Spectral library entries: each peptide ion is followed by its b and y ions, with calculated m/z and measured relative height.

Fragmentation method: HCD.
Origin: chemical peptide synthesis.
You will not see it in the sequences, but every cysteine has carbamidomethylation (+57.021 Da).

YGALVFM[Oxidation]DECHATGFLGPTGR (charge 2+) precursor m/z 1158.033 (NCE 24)
292.129 / 14 [b3]
405.213 / 21 [b4]
430.241 / 24 [y4]
487.262 / 100 [y5]
504.282 / 13 [b5]
600.346 / 42 [y6]
651.350 / 11 [b6]
747.415 / 10 [y7]
798.385 / 12 [b7]
804.436 / 33 [y8]
905.484 / 36 [y9]
906.396 / 46 [y16++]
913.412 / 19 [b8]
955.930 / 27 [y17++]
976.521 / 49 [y10]
1012.472 / 27 [y18++]
1042.455 / 7 [b9]
1042.466 / 7 [b19++]
1113.580 / 25 [y11]
1273.611 / 27 [y12]
1339.545 / 14 [b11]
1402.653 / 27 [y13]
1410.582 / 18 [b12]
1511.629 / 13 [b13]
1517.680 / 20 [y14]
1664.716 / 16 [y15]
1715.719 / 10 [b15]
1811.784 / 26 [y16]
1828.803 / 30 [b16]
1885.825 / 8 [b17]
1910.852 / 10 [y17]

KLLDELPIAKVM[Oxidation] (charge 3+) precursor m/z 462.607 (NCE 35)
166.053 / 28 [y1]
242.186 / 6 [b2]
265.122 / 22 [y2]
300.174 / 1 [b5++]
337.699 / 100 [y6++]
355.270 / 10 [b3]
393.217 / 17 [y3]
405.242 / 1 [b7++]
464.254 / 74 [y4]
470.297 / 16 [b4]
577.338 / 35 [y5]
599.340 / 62 [b5]
674.391 / 47 [y6]
712.424 / 40 [b6]
809.477 / 2 [b7]

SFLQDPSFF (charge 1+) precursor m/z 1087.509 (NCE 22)
235.108 / 5 [b2]
313.155 / 4 [y2]
348.192 / 8 [b3]
400.187 / 1 [y3]
476.250 / 5 [b4]
497.239 / 100 [y4]
591.277 / 31 [b5]
612.266 / 31 [y5]
688.330 / 6 [b6]
740.325 / 16 [y6]
775.362 / 10 [b7]
853.409 / 10 [y7]
922.430 / 44 [b8]
1000.477 / 1 [y8]

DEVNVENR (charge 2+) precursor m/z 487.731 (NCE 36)
175.119 / 18 [y1]
245.077 / 96 [b2]
259.140 / 1 [y4++]
289.162 / 43 [y2]
344.145 / 6 [b3]
418.204 / 34 [y3]
458.188 / 2 [b4]
517.273 / 36 [y4]
557.257 / 1 [b5]
631.316 / 100 [y5]
730.384 / 50 [y6]
859.427 / 1 [y7]

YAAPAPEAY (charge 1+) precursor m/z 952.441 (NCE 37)
182.081 / 51 [y1]
235.108 / 77 [b2]
253.118 / 27 [y2]
306.145 / 25 [b3]
382.161 / 10 [y3]
403.198 / 18 [b4]
474.235 / 3 [b5]
479.214 / 100 [y4]
550.251 / 8 [y5]
647.304 / 5 [y6]

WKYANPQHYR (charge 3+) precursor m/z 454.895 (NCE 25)
158.094 / 1 [b2++]
175.119 / 3 [y1]
238.124 / 4 [y3++]
302.154 / 1 [y4++]
315.182 / 7 [b2]
332.166 / 1 [b5++]
338.182 / 8 [y2]
350.680 / 41 [y5++]
380.692 / 4 [b6++]
407.701 / 15 [y6++]
443.220 / 12 [y7++]
444.722 / 1 [b7++]
475.241 / 30 [y3]
478.245 / 3 [b3]
513.251 / 1 [b8++]
524.752 / 100 [y8++]
549.282 / 1 [b4]
588.799 / 39 [y9++]
603.300 / 5 [y4]
663.325 / 7 [b5]
700.353 / 23 [y5]
760.378 / 1 [b6]
814.395 / 5 [y6]
885.433 / 3 [y7]
888.436 / 1 [b7]
1048.496 / 1 [y8]

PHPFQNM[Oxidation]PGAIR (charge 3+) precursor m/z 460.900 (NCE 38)
175.119 / 25 [y1]
235.119 / 69 [b2]
257.161 / 7 [y5++]
288.203 / 3 [y2]
304.153 / 1 [b5++]
332.172 / 1 [b3]
359.240 / 6 [y3]
361.174 / 3 [b6++]
416.262 / 22 [y4]
479.240 / 8 [b4]
513.314 / 100 [y5]
607.299 / 12 [b5]
660.350 / 2 [y6]
721.342 / 9 [b6]
774.393 / 1 [y7]

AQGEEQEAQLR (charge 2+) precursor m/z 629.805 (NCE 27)
175.119 / 13 [y1]
200.103 / 89 [b2]
257.124 / 14 [b3]
288.203 / 17 [y2]
372.704 / 1 [y6++]
386.167 / 11 [b4]
416.262 / 17 [y3]
437.225 / 2 [y7++]
487.299 / 29 [y4]
501.746 / 1 [y8++]
515.210 / 6 [b5]
530.257 / 4 [y9++]
594.286 / 14 [y10++]
616.341 / 29 [y5]
643.268 / 3 [b6]
744.400 / 28 [y6]
772.311 / 4 [b7]
843.348 / 2 [b8]
873.442 / 32 [y7]
971.406 / 1 [b9]
1002.485 / 10 [y8]
1059.506 / 100 [y9]
1084.491 / 1 [b10]
1187.565 / 1 [y10]

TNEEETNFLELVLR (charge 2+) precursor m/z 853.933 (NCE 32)
175.119 / 24 [y1]
216.098 / 63 [b2]
288.203 / 42 [y2]
345.140 / 37 [b3]
387.271 / 30 [y3]
474.183 / 17 [b4]
500.355 / 40 [y4]
603.226 / 7 [b5]
629.398 / 47 [y5]
704.273 / 1 [b6]
742.482 / 61 [y6]
818.316 / 1 [b7]
889.551 / 56 [y7]
965.385 / 4 [b8]
1003.594 / 67 [y8]
1104.641 / 100 [y9]
1233.684 / 73 [y10]
1362.726 / 55 [y11]
1491.769 / 32 [y12]